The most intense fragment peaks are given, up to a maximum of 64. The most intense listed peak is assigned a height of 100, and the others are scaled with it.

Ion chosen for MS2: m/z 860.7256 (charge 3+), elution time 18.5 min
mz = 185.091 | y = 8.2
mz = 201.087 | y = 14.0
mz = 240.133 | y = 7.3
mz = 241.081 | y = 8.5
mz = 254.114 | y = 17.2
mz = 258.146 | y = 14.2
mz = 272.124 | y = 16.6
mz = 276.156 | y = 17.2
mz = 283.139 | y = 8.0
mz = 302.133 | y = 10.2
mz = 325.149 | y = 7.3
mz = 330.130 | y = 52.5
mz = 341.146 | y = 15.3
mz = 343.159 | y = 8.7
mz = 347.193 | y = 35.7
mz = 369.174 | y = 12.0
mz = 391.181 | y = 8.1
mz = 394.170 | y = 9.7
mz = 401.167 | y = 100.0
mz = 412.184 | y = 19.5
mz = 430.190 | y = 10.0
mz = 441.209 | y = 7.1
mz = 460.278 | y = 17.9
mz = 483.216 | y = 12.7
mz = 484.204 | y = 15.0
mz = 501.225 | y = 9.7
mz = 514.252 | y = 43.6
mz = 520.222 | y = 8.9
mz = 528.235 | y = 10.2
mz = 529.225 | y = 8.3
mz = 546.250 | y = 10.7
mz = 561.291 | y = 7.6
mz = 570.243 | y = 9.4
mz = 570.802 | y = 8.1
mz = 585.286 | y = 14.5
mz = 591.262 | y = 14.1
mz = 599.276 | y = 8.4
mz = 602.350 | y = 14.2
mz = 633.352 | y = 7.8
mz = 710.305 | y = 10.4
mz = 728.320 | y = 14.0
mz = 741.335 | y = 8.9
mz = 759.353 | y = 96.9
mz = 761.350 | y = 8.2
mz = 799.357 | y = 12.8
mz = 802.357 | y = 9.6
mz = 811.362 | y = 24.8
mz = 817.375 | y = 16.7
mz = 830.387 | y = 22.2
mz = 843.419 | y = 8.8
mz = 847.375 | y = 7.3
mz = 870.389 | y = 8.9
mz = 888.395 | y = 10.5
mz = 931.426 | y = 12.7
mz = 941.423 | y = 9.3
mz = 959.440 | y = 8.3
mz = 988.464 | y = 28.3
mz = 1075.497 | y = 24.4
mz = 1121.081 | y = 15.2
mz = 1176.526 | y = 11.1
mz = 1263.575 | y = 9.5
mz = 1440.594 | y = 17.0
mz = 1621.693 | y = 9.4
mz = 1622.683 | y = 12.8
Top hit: EAAASASSAAAAPSSSSTSGTAPAAEDEK (0.99)
Chemical formula: C102H166N30O48 | Share of listed intensity explained: 57% | Cleavages seen: 19 of 28 | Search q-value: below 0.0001 | Observed mass: 2579.155 Da
Labelled peaks: internal PS 185.091 | b2 201.087 | internal AAP 240.133 | b3-H2O 254.114 | y2-H2O 258.146 | b3 272.124 | y2 276.156 | b4-H2O 325.149 | b4 343.159 | internal PAAE 369.174 | y3 391.181 | b5-H2O 412.184 | b5 430.190 | b6-H2O 483.216 | internal PAAED 484.204 | b6 501.225 | y4 520.222 | b7-H2O 570.243 | y5 591.262 | y15-H2O²⁺ 710.305 | b9-H2O 728.320 | y7-H2O 741.335 | y7 759.353 | b10-H2O 799.357 | y17-H2O²⁺ 802.357 | y17²⁺ 811.362 | b10 817.375 | y8 830.387 | b11-H2O 870.389 | b11 888.395 | y9 931.426 | b12-H2O 941.423 | b12 959.440 | y10 988.464 | y11 1075.497 | y12 1176.526 | y13 1263.575 | y17 1621.693 | y17 M+1 1622.683

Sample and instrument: Cleaved with trypsin. Fragmentation type: HCD.